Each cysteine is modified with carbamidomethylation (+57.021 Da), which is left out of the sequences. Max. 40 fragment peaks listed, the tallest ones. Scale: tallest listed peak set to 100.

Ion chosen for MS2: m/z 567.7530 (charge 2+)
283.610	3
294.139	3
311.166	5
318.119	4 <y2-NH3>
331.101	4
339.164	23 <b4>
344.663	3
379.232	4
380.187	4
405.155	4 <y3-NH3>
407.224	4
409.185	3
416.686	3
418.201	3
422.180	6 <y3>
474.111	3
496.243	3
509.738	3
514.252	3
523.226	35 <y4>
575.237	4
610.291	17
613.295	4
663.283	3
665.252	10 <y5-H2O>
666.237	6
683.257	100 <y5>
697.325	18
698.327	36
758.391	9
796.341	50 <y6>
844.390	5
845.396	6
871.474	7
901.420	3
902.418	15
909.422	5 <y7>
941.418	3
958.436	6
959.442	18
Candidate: D(-h2o)GALICTSCR
Reliability: 85%
Competing matches: anything else (15%)
Mods: dehydration on D1 | Chemical formula: C44H75N15O16S2 | Calculated mass: 1133.4958 Da | Precursor mass error: -3.8 ppm | Source protein: Coronin-1A (Coro1a, O89053) | Residues: 187-196 | Measured neutral mass: 1133.491 Da | Order not fixed by the main ion series: D1-A3, S8-R10

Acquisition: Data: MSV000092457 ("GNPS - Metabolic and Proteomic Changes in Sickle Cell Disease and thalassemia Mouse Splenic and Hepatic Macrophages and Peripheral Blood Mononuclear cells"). The biological material was derived from Mus musculus. Recorded for this sample: material: spleen macrophages; health: beta-thalassemia; genotype: Hbbth3/+ (heterozygous beta1/beta2 globin deletion). Cleavage enzyme: trypsin. The mass spectrometer used for acquisition was timsTOF Pro 2.